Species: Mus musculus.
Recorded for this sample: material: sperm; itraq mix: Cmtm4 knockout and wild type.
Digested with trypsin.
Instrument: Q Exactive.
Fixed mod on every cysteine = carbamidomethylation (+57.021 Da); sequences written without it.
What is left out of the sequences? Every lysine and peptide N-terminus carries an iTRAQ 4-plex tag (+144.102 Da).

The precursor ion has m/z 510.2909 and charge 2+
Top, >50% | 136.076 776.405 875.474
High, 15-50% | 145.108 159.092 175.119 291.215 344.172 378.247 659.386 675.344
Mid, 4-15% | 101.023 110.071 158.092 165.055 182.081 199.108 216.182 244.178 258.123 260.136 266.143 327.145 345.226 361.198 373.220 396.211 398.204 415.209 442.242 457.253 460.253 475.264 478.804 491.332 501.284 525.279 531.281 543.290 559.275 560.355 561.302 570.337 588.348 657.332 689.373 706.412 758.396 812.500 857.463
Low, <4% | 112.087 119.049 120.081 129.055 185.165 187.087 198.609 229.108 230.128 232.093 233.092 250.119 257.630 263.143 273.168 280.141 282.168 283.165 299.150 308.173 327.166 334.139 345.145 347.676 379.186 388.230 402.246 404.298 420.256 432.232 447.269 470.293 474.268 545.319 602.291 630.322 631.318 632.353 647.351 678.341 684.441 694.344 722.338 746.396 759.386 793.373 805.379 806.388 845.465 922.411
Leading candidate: VSGSLAWR [99%]
Modified residues: only the fixed ones; Precursor mass error: -0.9 ppm; Explained intensity: 38%; Cleavages seen: 7 of 7; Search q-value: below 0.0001; From protein: Peptide-N(4)-(N-acetyl-beta-glucosaminyl)asparagine amidase (Ngly1, Q9JI78); Location: 456-463; Protein's organism: Mus musculus; Precursor neutral mass: 1018.567 Da; Residues whose order the peaks leave open: none
Fragment annotation: y1 +R 175.119, y2 +W 361.198, y3 +A 432.232, y4 +L 545.319, y5 +S 632.353, y6 +G 689.373, y7 +S 776.405, b1 +V 244.178, b3 +SG 388.230, b4 +S 475.264, b5 +L 588.348, b6 +A 659.386, b7 +W 845.465, y1-NH3 158.092, y2-NH3 344.172, y3-NH3 415.209, y7-H2O 758.396, y7-NH3 759.386, b4-H2O 457.253, b5-H2O 570.337, a1 216.182, a4 447.269, a5 560.355, parent-H2O 2+ 501.284, int. SGS 232.093, imm R-NH3 112.087, imm W 159.092, tag ion 145.108